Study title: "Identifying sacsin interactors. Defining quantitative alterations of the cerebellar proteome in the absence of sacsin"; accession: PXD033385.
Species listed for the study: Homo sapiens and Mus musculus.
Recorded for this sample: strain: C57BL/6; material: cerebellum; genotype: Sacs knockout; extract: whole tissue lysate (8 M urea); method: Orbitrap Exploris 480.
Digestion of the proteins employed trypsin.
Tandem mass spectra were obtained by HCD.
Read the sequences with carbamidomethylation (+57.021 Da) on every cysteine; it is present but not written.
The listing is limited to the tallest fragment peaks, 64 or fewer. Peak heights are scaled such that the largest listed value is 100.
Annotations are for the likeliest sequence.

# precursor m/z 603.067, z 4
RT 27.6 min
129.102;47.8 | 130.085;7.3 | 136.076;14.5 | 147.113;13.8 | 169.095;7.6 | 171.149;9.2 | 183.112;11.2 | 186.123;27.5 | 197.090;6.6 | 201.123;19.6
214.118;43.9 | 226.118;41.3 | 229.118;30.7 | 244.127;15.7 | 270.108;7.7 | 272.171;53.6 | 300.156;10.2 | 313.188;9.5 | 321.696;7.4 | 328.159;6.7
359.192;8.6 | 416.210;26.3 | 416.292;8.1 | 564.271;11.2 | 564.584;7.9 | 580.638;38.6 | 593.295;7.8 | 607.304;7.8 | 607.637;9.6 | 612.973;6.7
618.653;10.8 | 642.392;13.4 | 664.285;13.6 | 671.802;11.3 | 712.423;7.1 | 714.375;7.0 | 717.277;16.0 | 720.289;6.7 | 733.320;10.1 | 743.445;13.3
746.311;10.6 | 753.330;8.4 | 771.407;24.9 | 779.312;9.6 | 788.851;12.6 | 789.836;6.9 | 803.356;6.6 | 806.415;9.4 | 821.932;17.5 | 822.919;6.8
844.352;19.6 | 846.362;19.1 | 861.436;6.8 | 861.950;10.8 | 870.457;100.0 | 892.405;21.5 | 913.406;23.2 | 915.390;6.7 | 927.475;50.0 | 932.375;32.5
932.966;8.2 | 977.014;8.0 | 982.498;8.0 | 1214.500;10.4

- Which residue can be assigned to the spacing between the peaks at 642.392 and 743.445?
  Gap of 101.053 observed, consistent with residue mass 101.048 for threonine (T).

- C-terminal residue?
  Lysine, symbol K.

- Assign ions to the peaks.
  147.113: y1; 416.292: y3; 642.392: y5; 321.696: y5(2+); 743.445: y6; 714.375: y12(2+); 771.407: y13(2+); 821.932: y14(2+); 870.457: y15(2+); 580.638: y15(3+); 927.475: y16(2+); 618.653: y16(3+); 977.014: y17(2+); 244.127: b3; 982.498: b10; 932.966: b18(2+); 129.102: y1-18; 130.085: y1-17; 313.188: y5-17(2+); 861.436: y15-18(2+); 861.950: y15-17(2+); 226.118: b3-18; 328.159: int. NVN

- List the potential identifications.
  GSVVNVNPTNTRPQSDTPEIRK - high

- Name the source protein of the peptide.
  Mitogen-activated protein kinase kinase kinase kinase 4 (MAP4K4, O95819, Homo sapiens), residues 899 to 920 (not unique: other genes encoding it, 2).

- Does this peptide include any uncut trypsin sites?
  The missed-cleavage count is 1, with no cut after R21.